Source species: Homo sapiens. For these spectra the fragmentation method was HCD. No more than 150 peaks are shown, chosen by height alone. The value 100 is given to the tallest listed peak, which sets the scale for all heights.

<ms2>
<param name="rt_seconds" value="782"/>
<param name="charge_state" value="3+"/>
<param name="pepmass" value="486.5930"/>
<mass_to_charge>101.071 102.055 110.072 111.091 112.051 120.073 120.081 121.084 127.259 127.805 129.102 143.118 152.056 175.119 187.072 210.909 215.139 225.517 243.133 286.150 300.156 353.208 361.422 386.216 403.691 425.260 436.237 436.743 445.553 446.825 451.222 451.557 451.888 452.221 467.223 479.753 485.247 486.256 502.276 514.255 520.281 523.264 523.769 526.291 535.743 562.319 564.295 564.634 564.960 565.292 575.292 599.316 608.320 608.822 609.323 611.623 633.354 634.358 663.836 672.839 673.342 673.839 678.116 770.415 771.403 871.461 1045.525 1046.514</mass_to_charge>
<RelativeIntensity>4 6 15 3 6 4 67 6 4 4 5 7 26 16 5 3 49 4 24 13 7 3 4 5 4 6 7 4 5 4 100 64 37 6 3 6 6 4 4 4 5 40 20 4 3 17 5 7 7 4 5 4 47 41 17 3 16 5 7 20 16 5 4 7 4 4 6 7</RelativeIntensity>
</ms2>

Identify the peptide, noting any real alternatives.
1. LEGISSTHAHHLR, firm, 99%

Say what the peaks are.
| m/z | ion |
|---|---|
| 215.139 | a2 |
| 608.320 | y11^2 |
| 608.822 | y11^2 M+1 |
| 523.264 | y9^2 |
| 243.133 | b2 |
| 672.839 | y12^2 |
| 523.769 | y9^2 M+1 |
| 609.323 | y11^2 M+2 |
| 562.319 | y4 |
| 175.119 | y1 |
| 673.342 | y12^2 M+1 |
| 633.354 | y5 |
| 110.072 | imm H |
| 663.836 | y12-H2O^2 |
| 300.156 | b3 |
| 436.237 | y7^2 |
| 770.415 | y6 |
| 1045.525 | y9 |
| 479.753 | y8^2 |
| 425.260 | y3 |
| 102.055 | imm E |
| 634.358 | y5 M+1 |
| 673.839 | y12^2 M+2 |
| 187.072 | EG internal |
| 514.255 | y9-H2O^2 |
| 436.743 | y7^2 M+1 |
| 599.316 | y11-H2O^2 |
| 871.461 | y7 |

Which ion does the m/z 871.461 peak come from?
m/z 871.461 = y7; the last 7 residues (THAHHLR), charge 1+.

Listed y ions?
y1, y3, y4, y5, y6, y7, y8, y9, y11 and y12.

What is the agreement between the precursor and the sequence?
The calculated m/z equals 486.5918; accordingly, the error equals +2.5 ppm.